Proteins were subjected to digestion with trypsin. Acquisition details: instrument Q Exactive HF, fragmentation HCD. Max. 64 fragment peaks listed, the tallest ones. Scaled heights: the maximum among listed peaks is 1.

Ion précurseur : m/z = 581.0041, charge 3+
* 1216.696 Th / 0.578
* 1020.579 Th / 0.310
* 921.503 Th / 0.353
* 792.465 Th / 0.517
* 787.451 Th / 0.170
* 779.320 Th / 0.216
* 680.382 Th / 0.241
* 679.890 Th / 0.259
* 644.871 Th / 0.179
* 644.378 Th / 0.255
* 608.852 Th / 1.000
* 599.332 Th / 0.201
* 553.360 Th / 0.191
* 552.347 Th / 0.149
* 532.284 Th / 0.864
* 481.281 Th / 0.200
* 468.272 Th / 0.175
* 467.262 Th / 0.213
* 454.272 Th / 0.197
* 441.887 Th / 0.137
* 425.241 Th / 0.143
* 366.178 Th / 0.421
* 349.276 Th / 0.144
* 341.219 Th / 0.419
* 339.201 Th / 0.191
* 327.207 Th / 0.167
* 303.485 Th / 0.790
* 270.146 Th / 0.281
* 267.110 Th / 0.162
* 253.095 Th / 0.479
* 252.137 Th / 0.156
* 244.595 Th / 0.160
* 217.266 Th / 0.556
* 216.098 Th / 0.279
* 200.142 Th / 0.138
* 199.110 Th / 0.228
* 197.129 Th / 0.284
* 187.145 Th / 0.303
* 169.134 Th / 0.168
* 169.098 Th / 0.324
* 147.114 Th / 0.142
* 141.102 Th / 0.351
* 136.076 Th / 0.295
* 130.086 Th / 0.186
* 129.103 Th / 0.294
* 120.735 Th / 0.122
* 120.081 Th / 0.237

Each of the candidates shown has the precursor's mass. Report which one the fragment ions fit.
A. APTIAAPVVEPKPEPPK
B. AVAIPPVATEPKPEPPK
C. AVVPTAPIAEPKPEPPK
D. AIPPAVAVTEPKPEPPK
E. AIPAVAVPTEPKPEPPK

APTIAAPVVEPKPEPPK, candidate A.

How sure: 0.99
Peak identities: y11^2 (608.85) | y11 (1216.70) | y7 (792.47) | y3 (341.22) | y8 (921.50) | a2 (141.10) | b2 (169.10) | y9 (1020.58) | y1-18 (129.10) | b3 (270.15) | y13^2 (679.89) | y12^2 (644.38) | b5 (454.27) | y6-18^2 (339.20) | y1-17 (130.09) | b3-18 (252.14) | PVVE internal (425.24) | y1 (147.11)